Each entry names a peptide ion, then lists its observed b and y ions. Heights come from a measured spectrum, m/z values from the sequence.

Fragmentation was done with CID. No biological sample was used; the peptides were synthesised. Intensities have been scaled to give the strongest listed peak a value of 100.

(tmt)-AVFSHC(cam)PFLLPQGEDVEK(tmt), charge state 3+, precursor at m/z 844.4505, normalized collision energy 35
(1600.878,2) y12
(1401.755,20) b10
(1356.757,4) y10
(1288.671,4) b9
(1243.673,10) y9
(1175.587,2) b8
(1130.589,100) y8
(1078.538,5) b17^2
(1033.536,3) y7
(1014.017,12) b16^2
(964.482,7) b15^2
(931.466,20) b6
(906.969,6) b14^2
(905.478,15) y6
(880.958,3) y13^2
(813.937,16) b12^2
(800.943,16) y12^2
(771.435,10) b5
(749.908,1) b11^2
(719.414,9) y4
(701.381,87) b10^2
(678.882,1) y10^2
(644.839,64) b9^2
(634.376,4) b4
(622.340,7) y9^2
(604.387,10) y3
(588.297,41) b8^2
(565.798,50) y8^2
(547.344,2) b3
(514.763,2) b7^2
(505.318,10) y2
(466.237,20) b6^2
(400.276,2) b2
(376.276,7) y1
(301.207,1) b1

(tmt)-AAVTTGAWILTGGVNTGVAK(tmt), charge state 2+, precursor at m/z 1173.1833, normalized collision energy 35
(1970.091,13) b19
(1899.054,15) b18
(1875.054,10) y17
(1799.985,6) b17
(1774.006,6) y16
(1742.964,6) b16
(1672.958,21) y15
(1641.916,11) b15
(1544.900,35) y13
(1527.873,26) b14
(1428.805,26) b13
(1358.820,23) y12
(1314.762,26) b11
(1245.736,89) y11
(1213.714,47) b10
(1132.652,81) y10
(1100.630,100) b9
(1031.605,76) y9
(987.546,42) b8
(974.583,18) y8
(917.562,10) y7
(887.507,11) y16^2
(818.493,45) y6
(808.472,2) y14^2
(801.467,74) b7
(730.430,16) b6
(704.450,18) y5
(679.914,15) y12^2
(673.408,16) b5
(623.372,3) y11^2
(603.403,19) y4
(572.361,2) b4
(546.381,6) y3
(471.313,16) b3
(447.313,16) y2
(376.276,21) y1
(372.244,10) b2

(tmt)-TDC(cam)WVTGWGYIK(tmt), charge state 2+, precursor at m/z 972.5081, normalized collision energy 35
(1613.798,10) y11
(1568.740,32) b11
(1498.771,52) y10
(1455.656,28) b10
(1338.741,19) y9
(1292.593,19) b9
(1235.572,31) b8
(1152.661,34) y8
(1053.593,100) y7
(1049.492,28) b7
(992.471,28) b6
(952.545,69) y6
(895.524,35) y5
(891.423,79) b5
(792.355,58) b4
(709.445,83) y4
(652.423,17) y3
(606.275,27) b3
(489.360,28) y2
(446.245,68) b2
(376.276,56) y1
(331.218,8) b1

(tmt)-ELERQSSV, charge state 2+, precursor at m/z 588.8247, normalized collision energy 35
(1059.563,6) b7
(972.531,13) b6
(885.499,28) b5
(818.437,4) y7
(757.441,40) b4
(705.353,2) y6
(601.339,7) b3
(576.310,9) y5
(530.285,100) b7^2
(486.769,70) b6^2
(472.297,51) b2
(443.253,71) b5^2
(420.209,9) y4
(409.722,2) y7^2
(379.224,85) b4^2
(359.213,6) b1
(353.180,2) y6^2
(292.150,3) y3
(288.659,1) y5^2
(205.118,12) y2

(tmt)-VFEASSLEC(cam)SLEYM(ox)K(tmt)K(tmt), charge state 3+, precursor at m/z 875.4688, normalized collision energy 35
(1148.584,100) y15^2
(1092.578,50) b8
(831.436,50) y9^2
(605.350,25) b3
(522.320,25) y4^2
(329.239,25) b1